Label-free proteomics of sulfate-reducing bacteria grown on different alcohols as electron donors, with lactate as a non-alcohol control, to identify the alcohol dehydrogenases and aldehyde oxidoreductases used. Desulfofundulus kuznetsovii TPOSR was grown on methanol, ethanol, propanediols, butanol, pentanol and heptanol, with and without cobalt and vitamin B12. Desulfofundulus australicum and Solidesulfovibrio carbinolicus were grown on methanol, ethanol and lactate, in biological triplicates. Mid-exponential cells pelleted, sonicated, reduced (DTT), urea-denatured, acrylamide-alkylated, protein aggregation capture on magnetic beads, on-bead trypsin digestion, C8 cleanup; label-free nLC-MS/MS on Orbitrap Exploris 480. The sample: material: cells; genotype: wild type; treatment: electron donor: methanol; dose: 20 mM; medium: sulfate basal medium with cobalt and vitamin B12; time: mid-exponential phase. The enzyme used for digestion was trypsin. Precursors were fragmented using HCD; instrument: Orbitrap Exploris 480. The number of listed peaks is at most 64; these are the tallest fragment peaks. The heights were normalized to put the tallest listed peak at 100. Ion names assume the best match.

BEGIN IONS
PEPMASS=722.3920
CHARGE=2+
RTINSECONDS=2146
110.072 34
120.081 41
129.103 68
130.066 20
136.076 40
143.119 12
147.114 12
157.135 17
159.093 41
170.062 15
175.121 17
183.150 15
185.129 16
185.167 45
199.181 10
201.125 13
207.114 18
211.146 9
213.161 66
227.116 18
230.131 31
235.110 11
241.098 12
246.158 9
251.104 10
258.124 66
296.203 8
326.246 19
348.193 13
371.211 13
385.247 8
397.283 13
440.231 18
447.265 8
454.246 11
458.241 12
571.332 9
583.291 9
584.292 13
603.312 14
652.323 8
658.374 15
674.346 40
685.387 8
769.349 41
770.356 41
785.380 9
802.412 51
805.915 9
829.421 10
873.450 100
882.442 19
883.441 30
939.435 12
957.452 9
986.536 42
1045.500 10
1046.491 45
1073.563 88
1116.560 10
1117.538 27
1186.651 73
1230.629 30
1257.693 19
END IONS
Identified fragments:
175.121,y1 +R
246.158,y2 +A
603.312,y5 +EEV
674.346,y6 +A
802.412,y7 +Q
873.450,y8 +A
986.536,y9 +L
1073.563,y10 +S
1186.651,y11 +L
1257.693,y12 +A
258.124,b2 +WA
371.211,b3 +L
458.241,b4 +S
571.332,b5 +L
785.380,y7-NH3
440.231,b4-H2O
230.131,a2
157.135,int. AL-CO
185.129,int. AL
201.125,int. LS
385.247,int. ALSL
159.093,imm W
Sequences that fit:
  WALSLAQAEEVAR | almost certain
Modifications: none
Calculated mass: 1442.7518 Da
Mass error: +12.2 ppm
Bond coverage: 10 of 12
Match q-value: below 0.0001
Another precursor seems to contribute: VILAYLGEEGGLHA/2 at m/z 721.40, with b2 213.161, y2 227.116, b3 326.246, b4 397.283, y5 454.246, y6 583.291, y8 769.349, y9 882.442, y10 1045.500